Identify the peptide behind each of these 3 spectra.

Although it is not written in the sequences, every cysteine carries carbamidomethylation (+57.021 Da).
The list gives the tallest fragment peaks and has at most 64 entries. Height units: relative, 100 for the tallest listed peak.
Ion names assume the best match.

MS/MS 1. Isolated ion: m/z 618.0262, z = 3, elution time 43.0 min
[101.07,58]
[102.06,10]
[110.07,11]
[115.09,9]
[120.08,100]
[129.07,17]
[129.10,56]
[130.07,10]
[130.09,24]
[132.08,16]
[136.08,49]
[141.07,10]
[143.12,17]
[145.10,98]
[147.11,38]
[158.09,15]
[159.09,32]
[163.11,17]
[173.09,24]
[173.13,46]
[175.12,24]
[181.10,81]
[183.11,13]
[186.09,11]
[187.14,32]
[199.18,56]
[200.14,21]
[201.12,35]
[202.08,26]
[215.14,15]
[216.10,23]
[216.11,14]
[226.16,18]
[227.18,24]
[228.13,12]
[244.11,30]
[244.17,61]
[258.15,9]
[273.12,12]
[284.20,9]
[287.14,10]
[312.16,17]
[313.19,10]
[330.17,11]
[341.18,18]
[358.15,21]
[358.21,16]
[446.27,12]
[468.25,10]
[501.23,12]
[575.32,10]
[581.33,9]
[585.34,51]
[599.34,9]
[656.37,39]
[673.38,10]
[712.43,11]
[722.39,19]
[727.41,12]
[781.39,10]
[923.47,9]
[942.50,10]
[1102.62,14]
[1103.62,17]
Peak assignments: y(1) +K 147.11, y(2) +P 244.17, y(3) +N 358.21, y(6) +GGL 585.34, y(7) +A 656.37, y(8) +A 727.41, y(10) +TN 942.50, b(2) +LL 227.18, b(3) +G 284.20, b(6) +VDT 599.34, b(7) +L 712.43, y(1)-H2O 129.10, y(1)-NH3 130.09, y(2)-H2O 226.16, y(3)-NH3 341.18, b(6)-H2O 581.33, a(2) 199.18, int(AGG) 186.09, int(GGL) 228.13, int(TNA) 287.14, int(DTL-H2O) 312.16, int(DTL) 330.17
Match: LLGVDTLVVTNAAGGLNPK
Confidence in the match: 99%

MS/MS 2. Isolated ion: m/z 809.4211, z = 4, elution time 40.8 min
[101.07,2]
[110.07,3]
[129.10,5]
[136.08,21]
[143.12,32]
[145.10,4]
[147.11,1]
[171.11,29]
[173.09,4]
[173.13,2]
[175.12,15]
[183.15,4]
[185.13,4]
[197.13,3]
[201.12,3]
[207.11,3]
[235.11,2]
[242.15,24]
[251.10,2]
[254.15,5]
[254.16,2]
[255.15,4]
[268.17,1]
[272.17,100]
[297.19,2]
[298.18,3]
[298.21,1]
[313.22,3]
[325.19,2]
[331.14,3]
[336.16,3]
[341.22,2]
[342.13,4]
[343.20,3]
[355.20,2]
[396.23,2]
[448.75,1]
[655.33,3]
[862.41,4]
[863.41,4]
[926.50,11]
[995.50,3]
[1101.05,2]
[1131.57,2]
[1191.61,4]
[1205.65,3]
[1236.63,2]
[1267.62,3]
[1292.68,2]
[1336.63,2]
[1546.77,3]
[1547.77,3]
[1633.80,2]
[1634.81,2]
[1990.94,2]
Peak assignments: y(1) +R 175.12, y(2) +P 272.17, y(8) 926.50, y(11) +PED 1267.62, y(20)^2+ 1131.57, y(22)^2+ +PL 1236.63, b(2) +GI 171.11, b(3) +A 242.15, b(4) +V 341.22, y(2)-H2O 254.16, y(2)-NH3 255.15, y(14)-H2O 1634.81, a(2) 143.12, a(4) 313.22, int(TA-CO) 145.10, int(TA) 173.09, int(VT-CO) 173.13, int(IA) 185.13, int(VT) 201.12, int(AY-CO) 207.11, int(AY) 235.11, int(YS) 251.10, int(PLG) 268.17, int(AKP) 297.19, int(SPL) 298.18, int(TAY) 336.16, int(PED) 342.13, int(AVTA) 343.20, int(KPE) 355.20, int(PSLLED) 655.33, immonium Y 136.08
Match: GIAVTAYSPLGSPDRPWAKPEDPSLLEDPR
Confidence in the match: 90%

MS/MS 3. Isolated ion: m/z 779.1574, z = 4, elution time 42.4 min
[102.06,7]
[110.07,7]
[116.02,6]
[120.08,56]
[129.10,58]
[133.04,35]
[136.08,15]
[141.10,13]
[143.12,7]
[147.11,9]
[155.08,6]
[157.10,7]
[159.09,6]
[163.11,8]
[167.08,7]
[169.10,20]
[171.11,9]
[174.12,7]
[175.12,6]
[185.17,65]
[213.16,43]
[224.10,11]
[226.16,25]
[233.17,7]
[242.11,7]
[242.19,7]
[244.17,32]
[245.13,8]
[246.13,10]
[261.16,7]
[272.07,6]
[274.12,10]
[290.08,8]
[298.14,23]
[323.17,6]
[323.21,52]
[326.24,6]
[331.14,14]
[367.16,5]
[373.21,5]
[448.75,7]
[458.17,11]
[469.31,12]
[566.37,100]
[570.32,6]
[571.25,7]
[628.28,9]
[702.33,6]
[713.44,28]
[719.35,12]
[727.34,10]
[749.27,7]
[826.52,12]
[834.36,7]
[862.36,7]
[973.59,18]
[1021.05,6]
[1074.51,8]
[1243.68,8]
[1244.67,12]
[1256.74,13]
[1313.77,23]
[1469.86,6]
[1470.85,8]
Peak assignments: y(1) +K 147.11, y(2) +P 244.17, y(4) +PK 469.31, y(5) +P 566.37, y(6) +F 713.44, y(7) +I 826.52, y(8) +F 973.59, y(11) +PSV 1256.74, y(12) +G 1313.77, y(14) +GV 1469.86, b(2) +IV 213.16, b(3) +I 326.24, b(9) 1074.51, y(1)-H2O 129.10, y(2)-H2O 226.16, a(2) 185.17, int(PA-CO) 141.10, int(LG-CO) 143.12, int(GP) 155.08, int(GV) 157.10, int(PA) 169.10, int(LG) 171.11, int(GPS-H2O) 224.10, int(FI-CO) 233.17, int(GPS) 242.11, int(IK) 242.19, int(FP) 245.13, int(CL-CO) 246.13, int(FI) 261.16, int(EC-H2O) 272.07, int(CL) 274.12, int(EC) 290.08, int(PAE) 298.14, int(PPK) 323.21, int(CLG) 331.14, int(CPAE) 458.17, int(PAECL) 571.25, int(PAECLG) 628.28, immonium E 102.06, immonium F 120.08, immonium C(cam) 133.04, y(14) iso1 1470.85
Match: IVIKECNGCPAECLGVGPSVFIFPPKPK
Confidence in the match: 90%

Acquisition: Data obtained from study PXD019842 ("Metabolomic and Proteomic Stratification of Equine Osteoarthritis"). The specimen is from Equus caballus. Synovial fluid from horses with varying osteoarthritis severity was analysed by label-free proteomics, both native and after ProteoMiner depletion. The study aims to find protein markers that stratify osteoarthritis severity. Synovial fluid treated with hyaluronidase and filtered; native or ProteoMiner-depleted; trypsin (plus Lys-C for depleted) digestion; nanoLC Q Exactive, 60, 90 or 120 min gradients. Digestion: trypsin. The mass spectrometer used for acquisition was Q Exactive.